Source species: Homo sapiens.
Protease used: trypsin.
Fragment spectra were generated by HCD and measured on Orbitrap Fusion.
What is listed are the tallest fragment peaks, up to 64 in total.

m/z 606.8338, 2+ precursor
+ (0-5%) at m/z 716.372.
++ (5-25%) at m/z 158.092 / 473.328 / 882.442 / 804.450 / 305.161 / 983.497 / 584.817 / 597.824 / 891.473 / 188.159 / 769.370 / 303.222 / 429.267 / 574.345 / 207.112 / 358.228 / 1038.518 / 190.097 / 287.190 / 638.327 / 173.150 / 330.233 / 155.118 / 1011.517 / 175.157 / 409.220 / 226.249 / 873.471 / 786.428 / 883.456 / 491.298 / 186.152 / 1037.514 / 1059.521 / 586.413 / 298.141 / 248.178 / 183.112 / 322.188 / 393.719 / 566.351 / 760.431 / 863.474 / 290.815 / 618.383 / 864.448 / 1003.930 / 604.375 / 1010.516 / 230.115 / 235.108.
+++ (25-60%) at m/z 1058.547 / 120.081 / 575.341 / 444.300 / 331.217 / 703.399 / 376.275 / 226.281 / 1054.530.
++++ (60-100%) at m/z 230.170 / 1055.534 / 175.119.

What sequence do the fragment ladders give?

Precursor neutral mass is 1211.653 Da (m/z 606.8338, charge state 2+).

y series from the C-terminal end, starting value H2O + H+ (19.018):
y1 175.119: +156.101 = R
y2 322.188: +147.069 = F
y3 409.220: +87.032 = S
y5 638.327: +229.107 = possibly Q + T
y6 769.370: +131.043 = M
y7 882.442: +113.072 = L/I
What is left from the last y ion to MH+: 330.22 = T with the terminal +229.16

b ladder as read from the N-terminus, with a proton (1.007) as the base:
b1 331.217: +330.210 = T with the terminal +229.16
b2 444.300: +113.083 = L/I
b3 575.341: +131.041 = M
b4 703.399: +128.058 = Q
b5 804.450: +101.051 = T
b6 891.473: +87.023 = S
Gap from the last b ion to MH+ - H2O: 303.18 = possibly F + R

Calculated mass 1211.654 Da; matched peptide [TMT6plex]-TLMQTSFR. The ladders do not distinguish L from I.

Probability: 0.99
Peaks accounted for: 230.170 [whole tag]; 175.119 [y1]; 120.081 [immonium F]; 575.341 [b3]; 444.300 [b2]; 331.217 [b1]; 703.399 [b4]; 158.092 [y1-NH3]; 882.442 [y7]; 804.450 [b5]; 305.161 [y2-NH3]; 597.824 [precursor-H2O 2+]; 891.473 [b6]; 769.370 [y6]; 303.222 [a1]; 207.112 [internal SF-CO]; 638.327 [y5]; 409.220 [y3]; 873.471 [b6-H2O]; 786.428 [b5-H2O]; 322.188 [y2]; 864.448 [y7-H2O]; 230.115 [internal QT]; 235.108 [internal SF]